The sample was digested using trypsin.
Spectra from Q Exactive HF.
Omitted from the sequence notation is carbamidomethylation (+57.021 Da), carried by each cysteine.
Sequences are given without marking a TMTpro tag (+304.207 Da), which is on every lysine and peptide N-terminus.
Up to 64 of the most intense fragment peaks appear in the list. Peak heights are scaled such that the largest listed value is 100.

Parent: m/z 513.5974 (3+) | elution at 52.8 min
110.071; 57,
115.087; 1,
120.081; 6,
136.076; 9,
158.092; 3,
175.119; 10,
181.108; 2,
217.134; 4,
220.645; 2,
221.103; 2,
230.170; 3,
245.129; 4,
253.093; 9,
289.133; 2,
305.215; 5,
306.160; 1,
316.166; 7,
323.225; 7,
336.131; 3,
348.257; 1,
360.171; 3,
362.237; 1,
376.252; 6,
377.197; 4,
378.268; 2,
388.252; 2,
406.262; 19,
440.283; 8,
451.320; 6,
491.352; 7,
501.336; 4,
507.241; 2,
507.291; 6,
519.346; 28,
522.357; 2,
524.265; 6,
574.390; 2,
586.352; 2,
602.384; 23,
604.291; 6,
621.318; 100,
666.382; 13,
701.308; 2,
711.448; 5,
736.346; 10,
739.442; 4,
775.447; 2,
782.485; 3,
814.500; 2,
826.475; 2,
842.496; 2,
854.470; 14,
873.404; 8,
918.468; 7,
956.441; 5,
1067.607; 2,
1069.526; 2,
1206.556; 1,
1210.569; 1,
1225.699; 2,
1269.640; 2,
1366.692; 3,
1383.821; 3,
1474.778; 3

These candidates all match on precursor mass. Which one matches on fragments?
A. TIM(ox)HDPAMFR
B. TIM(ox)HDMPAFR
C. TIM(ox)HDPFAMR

Final answer: C, TIM(ox)HDPFAMR.

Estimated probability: 0.99
Fragment matches: imm(H) = 110.071 | imm(F) = 120.081 | y1-NH3 = 158.092 | y1 = 175.119 | int. PF-CO = 217.134 | int. PF = 245.129 | int. HD = 253.093 | y2-NH3 = 289.133 | intact tag = 305.215 | y2 = 306.160 | int. PFA = 316.166 | y3-NH3 = 360.171 | y3 = 377.197 | a1 = 378.268 | b1 = 406.262 | a2 = 491.352 | b2-H2O = 501.336 | y4-NH3 = 507.241 | b2 = 519.346 | y4 = 524.265 | b3-CH4SO = 602.384 | y5-NH3 = 604.291 | y5 = 621.318 | b3 = 666.382 | y6 = 736.346 | b4-CH4SO = 739.442 | b5-CH4SO = 854.470 | y7 = 873.404 | b5 = 918.468 | y8-CH4SO = 956.441 | y9-CH4SO = 1069.526